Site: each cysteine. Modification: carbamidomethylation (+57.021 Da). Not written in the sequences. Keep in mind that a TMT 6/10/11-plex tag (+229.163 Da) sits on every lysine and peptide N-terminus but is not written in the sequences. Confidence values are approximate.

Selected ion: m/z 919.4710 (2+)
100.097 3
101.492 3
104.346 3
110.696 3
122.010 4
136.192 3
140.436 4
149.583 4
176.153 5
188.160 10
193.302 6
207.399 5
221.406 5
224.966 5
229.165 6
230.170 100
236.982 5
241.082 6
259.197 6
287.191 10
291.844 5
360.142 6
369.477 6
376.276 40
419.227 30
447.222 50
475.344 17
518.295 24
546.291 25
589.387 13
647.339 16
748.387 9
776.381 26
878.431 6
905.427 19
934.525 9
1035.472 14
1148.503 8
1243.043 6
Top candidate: GCVTEEENTNVK
Estimated probability: 0.99
Close rivals: none
Modifications: only the fixed ones
Calculated mass: 1836.9293 Da
Precursor mass error: -1.0 ppm
Matched intensity: 76%
Bond coverage: 10 of 11
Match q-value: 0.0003
From protein: Ral GTPase-activating protein subunit alpha-2 (RALGAPA2, Q2PPJ7)
Location: 494-505
Organism: Homo sapiens
Measured neutral mass: 1836.927 Da
Residues the ladder does not order: E7-N8
Marked peaks:
230.170 → tag ion
259.197 → a1
287.191 → b1
360.142 → TEE internal
376.276 → y1
419.227 → a2
447.222 → b2
475.344 → y2
518.295 → a3
546.291 → b3
589.387 → y3
647.339 → b4
748.387 → a5
776.381 → b5
905.427 → b6
1148.503 → b8

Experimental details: Species: Homo sapiens. Secretomes dried, processed by SP3, digested with trypsin/LysC, TMT-labelled, pooled, high-pH reversed-phase fractionated into 8 fractions; nanoLC C18 50 cm, DDA on Q Exactive Plus or Orbitrap Fusion Lumos. Experimental condition: material: secretome (cell culture supernatant). The protease here was trypsin.